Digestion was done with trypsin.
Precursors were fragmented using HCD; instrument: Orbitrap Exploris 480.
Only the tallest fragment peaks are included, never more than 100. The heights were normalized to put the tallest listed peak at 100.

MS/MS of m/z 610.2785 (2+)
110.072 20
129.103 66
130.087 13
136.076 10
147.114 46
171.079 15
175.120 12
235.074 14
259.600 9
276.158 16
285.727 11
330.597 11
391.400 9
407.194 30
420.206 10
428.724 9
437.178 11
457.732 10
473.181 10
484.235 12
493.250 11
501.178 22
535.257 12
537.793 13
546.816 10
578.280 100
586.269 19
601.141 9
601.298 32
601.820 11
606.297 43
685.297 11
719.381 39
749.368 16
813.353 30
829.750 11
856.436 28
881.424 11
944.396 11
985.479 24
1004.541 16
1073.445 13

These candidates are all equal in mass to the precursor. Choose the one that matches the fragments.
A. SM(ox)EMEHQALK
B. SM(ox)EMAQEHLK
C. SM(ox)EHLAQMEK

Which one? C, SM(ox)EHLAQMEK. b and y ions with a match: 7 for A, 7 for B and 16 for C.

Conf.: secure
Fragment ions: 147.114 is y1+, 276.158 is y2+, 407.194 is y3+, 535.257 is y4+, 606.297 is y5+, 719.381 is y6+, 856.436 is y7+, 428.724 is y7++, 985.479 is y8+, 493.250 is y8++, 235.074 is b2+, 501.178 is b4+, 685.297 is b6+, 813.353 is b7+, 944.396 is b8+, 1073.445 is b9+, 129.103 is y1-H2O+, 130.087 is y1-NH3+, 420.206 is y7-NH3++, 484.235 is y8-H2O++, 171.079 is b2-CH4SO+, 437.178 is b4-CH4SO+, 473.181 is a4+, 578.280 is precursor-CH4SO++, 110.072 is H immonium